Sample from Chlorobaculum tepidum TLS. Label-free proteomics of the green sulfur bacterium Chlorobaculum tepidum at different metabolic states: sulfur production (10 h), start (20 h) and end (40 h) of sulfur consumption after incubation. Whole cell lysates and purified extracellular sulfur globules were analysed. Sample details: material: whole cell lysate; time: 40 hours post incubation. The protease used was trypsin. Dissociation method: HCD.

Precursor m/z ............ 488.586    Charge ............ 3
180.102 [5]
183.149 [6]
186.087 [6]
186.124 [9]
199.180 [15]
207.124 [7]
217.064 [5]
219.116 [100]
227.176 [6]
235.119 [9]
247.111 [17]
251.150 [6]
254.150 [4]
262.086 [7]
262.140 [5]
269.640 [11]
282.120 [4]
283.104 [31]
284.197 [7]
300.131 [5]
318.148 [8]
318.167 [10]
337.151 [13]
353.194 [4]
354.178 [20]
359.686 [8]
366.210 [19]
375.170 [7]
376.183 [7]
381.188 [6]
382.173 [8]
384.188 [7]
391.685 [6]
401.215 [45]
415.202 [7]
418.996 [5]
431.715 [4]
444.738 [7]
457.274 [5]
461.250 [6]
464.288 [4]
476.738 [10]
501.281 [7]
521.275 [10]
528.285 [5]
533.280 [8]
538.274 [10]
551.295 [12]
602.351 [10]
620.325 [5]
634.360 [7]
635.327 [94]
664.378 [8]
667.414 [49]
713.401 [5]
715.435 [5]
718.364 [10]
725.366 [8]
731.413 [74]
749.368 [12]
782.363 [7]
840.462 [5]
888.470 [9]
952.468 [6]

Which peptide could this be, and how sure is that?
QGNVLGLM[Oxidation]PHPER - confident, 99%

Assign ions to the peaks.
mz,ion
186.09,b2
269.64,y4^2
282.12,b3-H2O
283.10,b3-NH3
284.20,internal LGL
300.13,b3
318.15,internal GLM[Oxidation]
318.17,y5^2
359.69,y6-CH4SO^2
381.19,b4-H2O
382.17,b4-NH3
384.19,y3-NH3
391.69,y6^2
401.22,y3
415.20,internal GLM[Oxidation]P
444.74,y8-CH4SO^2
476.74,y8^2
501.28,y9-CH4SO^2
533.28,y9^2
538.27,y4
551.30,b6-H2O
635.33,y5
664.38,b7-H2O
718.36,y6-CH4SO
782.36,y6
888.47,y8-CH4SO
952.47,y8

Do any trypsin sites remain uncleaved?
Zero missed sites.

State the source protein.
Phosphoribosylformylglycinamidine synthase subunit PurQ (purQ, Q8KCS5), residues 197 to 209.

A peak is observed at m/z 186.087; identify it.
Assignment for m/z 186.087: b2, i.e. the first 2 residues (QG), charge 1+.